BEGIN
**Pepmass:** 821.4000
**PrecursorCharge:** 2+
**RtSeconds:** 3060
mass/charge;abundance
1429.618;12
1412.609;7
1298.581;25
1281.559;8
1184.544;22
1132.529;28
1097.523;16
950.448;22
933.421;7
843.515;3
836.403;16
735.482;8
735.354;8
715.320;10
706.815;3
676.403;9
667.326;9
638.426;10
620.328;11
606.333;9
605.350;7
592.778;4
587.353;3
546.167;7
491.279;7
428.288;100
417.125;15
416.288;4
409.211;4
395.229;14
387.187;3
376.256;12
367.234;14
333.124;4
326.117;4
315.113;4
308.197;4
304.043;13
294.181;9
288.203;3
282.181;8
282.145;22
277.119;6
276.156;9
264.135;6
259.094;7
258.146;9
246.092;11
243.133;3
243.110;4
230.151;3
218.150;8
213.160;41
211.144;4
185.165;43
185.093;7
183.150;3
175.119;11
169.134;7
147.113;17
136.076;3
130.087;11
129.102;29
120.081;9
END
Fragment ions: 120.081: Imm-F, 129.102: y1-H2O, 130.087: y1-NH3, 147.113: y1, 185.165: a2, 213.160: b2, 230.151: int TK, 246.092: int MN, 315.113: int MNS-H2O, 333.124: int MNS, 376.256: y3, 491.279: y4, 592.778: y10²⁺, 620.328: y5, 706.815: y12-NH3²⁺, 715.320: y12²⁺, 735.354: y6, 836.403: y7, 933.421: y8-NH3, 950.448: y8, 1097.523: y9, 1184.544: y10, 1281.559: y11-NH3, 1298.581: y11, 1412.609: y12-NH3, 1429.618: y12
Candidate sequences:
- VLMNSFNTDEDTKK (90%)
PTMs: none
Error: +8.4 ppm
Source protein: UTP--glucose-1-phosphate uridylyltransferase (UGP2, Q16851)
Protein positions: 160-173
Order not shown by the fragments: V1-L2, T12-K13

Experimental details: The sample derives from Homo sapiens. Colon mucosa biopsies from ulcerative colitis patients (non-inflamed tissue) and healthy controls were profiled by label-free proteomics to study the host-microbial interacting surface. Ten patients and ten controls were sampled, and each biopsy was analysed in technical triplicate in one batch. Recorded for this sample: material: colon mucosa biopsy (sigmoid); clinical group: ulcerative colitis (non-inflamed tissue); method: nanoLC C18, Q Exactive Plus, positive DDA, label-free. The peptide ions were fragmented by HCD.